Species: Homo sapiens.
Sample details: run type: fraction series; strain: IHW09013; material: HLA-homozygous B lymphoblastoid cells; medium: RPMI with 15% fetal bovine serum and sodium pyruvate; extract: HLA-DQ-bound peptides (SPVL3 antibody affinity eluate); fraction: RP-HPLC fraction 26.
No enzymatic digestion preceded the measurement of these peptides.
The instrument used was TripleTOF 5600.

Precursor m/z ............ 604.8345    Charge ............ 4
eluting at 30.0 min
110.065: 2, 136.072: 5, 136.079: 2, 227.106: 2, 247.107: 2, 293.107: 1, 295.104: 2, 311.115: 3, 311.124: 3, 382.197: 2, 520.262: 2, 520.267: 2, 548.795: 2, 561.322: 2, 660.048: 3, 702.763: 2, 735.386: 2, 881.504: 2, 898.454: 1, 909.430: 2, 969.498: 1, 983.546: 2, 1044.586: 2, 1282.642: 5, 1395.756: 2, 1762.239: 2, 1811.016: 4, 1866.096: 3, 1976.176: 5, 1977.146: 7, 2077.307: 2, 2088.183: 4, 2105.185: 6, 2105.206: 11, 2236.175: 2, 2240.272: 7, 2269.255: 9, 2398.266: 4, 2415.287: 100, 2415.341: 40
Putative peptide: SRRHPEYAVSVLLRLAKEYE
Conf.: very likely
Close rivals: none in contention
Modifications: none | Formula: C108H174N32O31 | Calculated mass: 2415.3023 Da | Mass error: +2.7 ppm | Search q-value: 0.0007 | Source protein: Albumin (ALB, P02769) | Measured neutral mass: 2415.309 Da | Order not fixed by the main ion series: S1-E6, Y7-V9, S10-V11, L13-K17
Marked peaks:
  227.106 b2-NH3
  293.107 y2-H2O
  311.124 y2
  382.197 b6^2
  520.267 b4-NH3
  548.795 b9^2
  702.763 b18^3
  909.430 b7-NH3
  1044.586 b18-H2O^2
  1282.642 b11
  1395.756 b12
  1977.146 b17
  2088.183 b18-H2O
  2269.255 b19